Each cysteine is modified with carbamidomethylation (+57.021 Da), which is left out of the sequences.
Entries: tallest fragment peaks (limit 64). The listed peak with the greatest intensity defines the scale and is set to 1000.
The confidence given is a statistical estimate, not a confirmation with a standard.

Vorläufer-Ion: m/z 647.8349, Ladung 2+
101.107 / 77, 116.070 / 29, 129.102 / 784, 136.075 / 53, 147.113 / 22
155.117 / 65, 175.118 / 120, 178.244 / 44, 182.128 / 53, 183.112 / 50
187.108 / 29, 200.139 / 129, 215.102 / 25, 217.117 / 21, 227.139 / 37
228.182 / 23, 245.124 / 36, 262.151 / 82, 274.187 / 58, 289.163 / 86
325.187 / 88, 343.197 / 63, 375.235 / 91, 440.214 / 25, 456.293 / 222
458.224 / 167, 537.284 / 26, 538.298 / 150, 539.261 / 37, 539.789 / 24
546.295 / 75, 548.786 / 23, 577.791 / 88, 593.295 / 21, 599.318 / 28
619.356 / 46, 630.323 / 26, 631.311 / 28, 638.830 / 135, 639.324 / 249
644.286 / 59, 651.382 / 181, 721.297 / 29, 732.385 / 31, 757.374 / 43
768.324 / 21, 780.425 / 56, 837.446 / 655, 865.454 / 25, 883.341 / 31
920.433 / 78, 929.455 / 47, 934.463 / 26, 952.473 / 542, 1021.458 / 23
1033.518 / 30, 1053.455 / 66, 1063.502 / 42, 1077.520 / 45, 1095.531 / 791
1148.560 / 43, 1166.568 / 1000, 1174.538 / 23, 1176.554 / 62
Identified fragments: 101.107 (a1) | 136.075 (imm Y) | 175.118 (y1) | 182.128 (b2-H2O) | 183.112 (b2-NH3) | 187.108 (internal-AE(+14.02)-CO) | 200.139 (b2) | 215.102 (internal-AE(+14.02)) | 245.124 (y2-NH3) | 262.151 (y2) | 325.187 (b3-H2O) | 343.197 (b3) | 375.235 (y3) | 440.214 (b4-H2O) | 458.224 (b4) | 538.298 (y4) | 539.261 (y9-H2O++) | 638.830 (precursor-H2O++) | 639.324 (precursor-NH3++) | 644.286 (b6) | 651.382 (y5) | 757.374 (b7) | 780.425 (y6) | 837.446 (y7) | 920.433 (b8) | 934.463 (y8-H2O) | 952.473 (y8) | 1033.518 (b9) | 1077.520 (y9-H2O) | 1095.531 (y9) | 1148.560 (y10-H2O) | 1166.568 (y10)
Leading candidate: KAE(+14.02)DGELYISR - probable, 90%
Mods: methylation on E3
Formula: C56H91N15O20
Theoretical neutral mass: 1293.6565 Da
Error: -1.0 ppm
Explained intensity: 71%
Bonds covered: 10 of 10
Taxon: Prevotella intermedia
Measured neutral mass: 1293.655 Da

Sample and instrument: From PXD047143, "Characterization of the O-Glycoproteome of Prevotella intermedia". Species sampled: Prevotella intermedia ATCC 25611 = DSM 20706. Recorded for this sample: strain: ATCC 25611. Peptides were generated by digestion with trypsin. For these measurements the instrument was Orbitrap Fusion Lumos.